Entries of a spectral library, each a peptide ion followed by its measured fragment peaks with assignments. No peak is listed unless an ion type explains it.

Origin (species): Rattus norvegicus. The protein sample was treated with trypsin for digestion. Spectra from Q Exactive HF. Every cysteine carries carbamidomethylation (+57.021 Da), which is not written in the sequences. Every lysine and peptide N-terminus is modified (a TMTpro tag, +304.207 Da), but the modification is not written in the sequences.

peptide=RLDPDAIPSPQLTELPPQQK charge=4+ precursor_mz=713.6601
226.119 136 PQ internal
305.215 46 cleaved tag
410.204 48 PSPQ internal
451.318 155 y1
523.288 25 PSPQL internal
562.353 25 y2-NH3
579.380 91 y2
679.407 34 y9^2
682.378 23 PQLTEL internal
689.428 252 b3
690.411 36 y3-NH3
707.439 61 y3
787.462 22 y4-NH3
804.491 287 y4
901.545 999 y5
972.545 102 b6
1057.634 118 a7
1085.629 550 b7
1182.683 50 b8
1241.722 23 a9
1251.704 169 b9-H2O
1269.714 611 b9
1466.831 83 a11
1476.814 37 b11-H2O
1494.826 599 b11
1690.947 141 b13-H2O
1708.957 108 b13
1810.005 30 a14
1819.989 97 b14-H2O
1838.000 181 b14
1951.089 25 b15
Reliability: firm

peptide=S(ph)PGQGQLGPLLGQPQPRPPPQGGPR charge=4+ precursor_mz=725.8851
155.081 42 PG internal
175.119 32 y1
183.149 69 PL-CO internal
186.087 75 GQ internal
211.144 36 PL internal
226.119 27 QP internal
268.165 43 LGP internal
305.214 67 cleaved tag
472.211 46 b1
528.309 37 b3-H3PO4
626.286 114 b3
656.368 136 b4-H3PO4
713.389 67 b5-H3PO4
754.344 141 b4
805.431 69 y8
811.367 48 b5
841.446 52 b6-H3PO4
939.423 62 b6
1011.553 34 b8-H3PO4
1041.557 50 y10-NH3
1052.508 53 b7
1266.670 117 y12-NH3
1283.696 170 y12
1411.751 36 y13
1451.750 33 y14-NH3
1468.775 547 y14
1581.858 367 y15
1694.943 155 y16
1791.994 808 y17
1831.994 39 y18-NH3
1849.016 999 y18
1962.100 309 y19
2130.157 41 y21-NH3
2147.181 66 y21
Reliability: firm

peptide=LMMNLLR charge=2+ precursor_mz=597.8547
158.092 38 y1-NH3
175.119 286 y1
271.177 46 y2-NH3
288.203 25 y2
305.215 29 cleaved tag
359.175 17 MNL internal
377.131 36 MMN internal
384.260 16 y3-NH3
390.304 30 a1
401.287 24 y3
418.299 79 b1
490.215 22 MMNL internal
498.303 40 y4-NH3
515.331 19 y4
549.339 125 b2
646.371 28 y5
680.380 116 b3
766.427 30 a4
777.412 77 y6
794.422 293 b4
879.512 38 a5
907.506 128 b5
1194.702 999 precursor
Reliability: firm

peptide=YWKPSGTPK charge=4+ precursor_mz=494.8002
157.097 86 PS-CO internal
159.092 78 imm W
167.081 25 PS-H2O internal
185.092 83 PS internal
224.103 45 PSG-H2O internal
242.114 48 PSG internal
305.214 286 cleaved tag
343.161 65 PSGT internal
440.283 307 a1
451.320 283 y1
530.363 18 y2-H2O
548.373 999 y2
619.389 27 WK internal
626.362 142 a2
649.424 35 y3
654.357 95 b2
688.431 65 y4-H2O
706.443 65 y4
775.463 49 y5-H2O
793.474 75 y5
872.516 91 y6-H2O
890.526 120 y6
1058.664 174 a3
1086.659 633 b3
1322.830 28 y7
1327.761 31 b6
1400.820 34 a7
1428.811 20 b7
Reliability: firm